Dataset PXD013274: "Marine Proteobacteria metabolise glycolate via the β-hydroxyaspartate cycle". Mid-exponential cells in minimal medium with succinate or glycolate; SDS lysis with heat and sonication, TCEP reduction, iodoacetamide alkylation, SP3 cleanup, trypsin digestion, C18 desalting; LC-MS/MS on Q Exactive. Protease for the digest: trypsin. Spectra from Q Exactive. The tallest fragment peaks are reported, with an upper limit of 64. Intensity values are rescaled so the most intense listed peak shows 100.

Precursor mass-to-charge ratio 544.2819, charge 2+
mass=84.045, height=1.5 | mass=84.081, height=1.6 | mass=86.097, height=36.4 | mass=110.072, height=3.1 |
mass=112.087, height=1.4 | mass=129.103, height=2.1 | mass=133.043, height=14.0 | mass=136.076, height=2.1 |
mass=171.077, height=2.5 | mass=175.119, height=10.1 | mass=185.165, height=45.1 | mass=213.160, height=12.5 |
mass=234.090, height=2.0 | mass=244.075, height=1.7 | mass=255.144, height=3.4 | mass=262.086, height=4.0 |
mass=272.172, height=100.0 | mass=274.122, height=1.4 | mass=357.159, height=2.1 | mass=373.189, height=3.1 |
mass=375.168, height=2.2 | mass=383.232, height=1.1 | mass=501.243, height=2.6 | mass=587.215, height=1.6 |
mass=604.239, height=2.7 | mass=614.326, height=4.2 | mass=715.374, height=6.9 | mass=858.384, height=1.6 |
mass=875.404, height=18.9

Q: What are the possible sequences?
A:
- VIC(cam)TLNDPR - 99%

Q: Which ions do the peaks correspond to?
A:
- imm. L/I, 86.097
- imm. R-NH3, 112.087
- imm. C(cam), 133.043
- y1, 175.119
- a2, 185.165
- b2, 213.160
- int C(cam)T-CO, 234.090
- int C(cam)T-H2O, 244.075
- y2-NH3, 255.144
- int C(cam)T, 262.086
- y2, 272.172
- int IC(cam), 274.122
- int IC(cam)T-H2O, 357.159
- b3, 373.189
- int IC(cam)T, 375.168
- y4, 501.243
- y5, 614.326
- y6, 715.374
- y7-NH3, 858.384
- y7, 875.404